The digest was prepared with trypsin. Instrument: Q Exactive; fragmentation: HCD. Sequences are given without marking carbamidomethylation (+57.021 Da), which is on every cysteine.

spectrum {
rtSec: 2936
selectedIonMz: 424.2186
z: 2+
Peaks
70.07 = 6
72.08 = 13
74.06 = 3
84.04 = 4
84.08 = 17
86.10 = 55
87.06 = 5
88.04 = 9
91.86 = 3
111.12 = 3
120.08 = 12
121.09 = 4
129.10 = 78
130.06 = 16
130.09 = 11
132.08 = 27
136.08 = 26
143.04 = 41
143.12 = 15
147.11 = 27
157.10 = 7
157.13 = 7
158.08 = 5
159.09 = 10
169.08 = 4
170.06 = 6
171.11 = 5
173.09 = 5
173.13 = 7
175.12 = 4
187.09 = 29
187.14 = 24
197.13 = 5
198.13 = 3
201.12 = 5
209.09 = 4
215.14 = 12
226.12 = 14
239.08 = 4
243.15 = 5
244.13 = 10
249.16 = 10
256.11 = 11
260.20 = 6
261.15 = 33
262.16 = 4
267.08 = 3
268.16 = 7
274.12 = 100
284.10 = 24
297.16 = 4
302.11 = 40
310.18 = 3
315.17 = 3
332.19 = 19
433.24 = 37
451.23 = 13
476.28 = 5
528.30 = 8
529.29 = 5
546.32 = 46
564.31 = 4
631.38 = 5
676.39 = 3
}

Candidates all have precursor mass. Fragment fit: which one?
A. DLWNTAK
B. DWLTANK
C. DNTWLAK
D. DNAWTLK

B, which is DWLTANK. Matched b and y fragment ions: 2 for A, 6 for B, 1 for C and 2 for D.

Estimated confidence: secure
Annotated peaks:
147.11 → y1+
261.15 → y2+
332.19 → y3+
433.24 → y4+
546.32 → y5+
302.11 → b2+
129.10 → y1-H2O+
130.09 → y1-NH3+
243.15 → y2-H2O+
244.13 → y2-NH3+
315.17 → y3-NH3+
529.29 → y5-NH3+
284.10 → b2-H2O+
88.04 → a1+
274.12 → a2+
173.09 → internal TA
187.14 → internal LT-CO
197.13 → internal LT-H2O
215.14 → internal LT
74.06 → imm. T
84.08 → imm. K-NH3
86.10 → imm. L/I
87.06 → imm. N
159.09 → imm. W